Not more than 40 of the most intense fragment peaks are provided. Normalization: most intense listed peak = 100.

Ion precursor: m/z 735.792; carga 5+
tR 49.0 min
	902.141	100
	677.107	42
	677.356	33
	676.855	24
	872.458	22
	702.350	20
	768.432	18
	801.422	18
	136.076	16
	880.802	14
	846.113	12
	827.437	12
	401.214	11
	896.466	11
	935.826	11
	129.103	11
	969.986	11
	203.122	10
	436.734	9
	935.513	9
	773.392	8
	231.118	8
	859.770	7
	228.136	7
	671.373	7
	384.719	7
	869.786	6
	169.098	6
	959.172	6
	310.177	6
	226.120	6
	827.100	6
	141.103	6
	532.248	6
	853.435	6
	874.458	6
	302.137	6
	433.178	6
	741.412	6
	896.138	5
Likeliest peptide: MVSDVLGVAVPAGPLTTKPDYAGHQLQQIM[Oxidation]EHKK (strong)
Formula: C162H264N44O49S2; Calculated monoisotopic mass: 3673.8960 Da; Bond coverage: 11 of 33; Organism: Homo sapiens
Ions assigned: 902.141 -> y24^3; 872.458 -> b9; 702.350 -> b7; 801.422 -> b8; 136.076 -> imm Y; 846.113 -> y22^3; 827.437 -> y21^3 iso1; 129.103 -> y1-H2O; 969.986 -> y16^2; 203.122 -> a2; 231.118 -> b2; 228.136 -> internal GVA; 869.786 -> y23^3; 169.098 -> internal PA; 226.120 -> internal PAG; 827.100 -> y21^3; 141.103 -> internal PA-CO; 532.248 -> b5; 302.137 -> internal VSD; 433.178 -> b4

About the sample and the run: Organism of origin: Homo sapiens. For these spectra the fragmentation method was HCD.